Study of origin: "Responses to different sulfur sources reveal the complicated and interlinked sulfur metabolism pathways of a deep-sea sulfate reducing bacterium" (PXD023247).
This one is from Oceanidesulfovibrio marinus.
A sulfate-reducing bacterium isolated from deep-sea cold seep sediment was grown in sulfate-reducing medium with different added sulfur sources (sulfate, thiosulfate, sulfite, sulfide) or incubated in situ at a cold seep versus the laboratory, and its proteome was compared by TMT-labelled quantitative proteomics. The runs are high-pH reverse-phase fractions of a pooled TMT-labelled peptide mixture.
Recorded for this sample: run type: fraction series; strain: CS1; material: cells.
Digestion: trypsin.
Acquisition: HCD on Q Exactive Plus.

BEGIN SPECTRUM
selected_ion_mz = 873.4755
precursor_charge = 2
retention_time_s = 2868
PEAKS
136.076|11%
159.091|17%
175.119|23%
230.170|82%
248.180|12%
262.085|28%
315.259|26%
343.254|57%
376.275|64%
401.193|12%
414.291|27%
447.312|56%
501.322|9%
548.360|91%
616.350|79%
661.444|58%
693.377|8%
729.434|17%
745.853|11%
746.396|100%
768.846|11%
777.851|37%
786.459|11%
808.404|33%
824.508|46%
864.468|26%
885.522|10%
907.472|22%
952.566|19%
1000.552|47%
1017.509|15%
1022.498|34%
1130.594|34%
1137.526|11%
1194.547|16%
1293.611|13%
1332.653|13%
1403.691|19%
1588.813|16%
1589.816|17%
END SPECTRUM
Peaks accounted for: 746.40: y7; 230.17: cleaved tag; 616.35: b4; 343.25: b1; 1000.55: b8; 1130.59: y11; 414.29: b2; 864.47: parent-H2O(2+); 315.26: a1; 175.12: y1; 1403.69: y14; 159.09: immonium W; 729.43: b5; 1017.51: y10; 1332.65: y13; 401.19: y3-NH3; 786.46: b6; 885.52: b7; 501.32: b3
ID: [+229.1629]-LASDLGVDGISAWGR (confidence 0.99)
Modifications: a TMT 6/10/11-plex tag on the N-terminus; Molecular formula: C74[13C]4H125N20[15N]O24; Calculated mass: 1744.9311 Da; Bonds covered: 9 of 14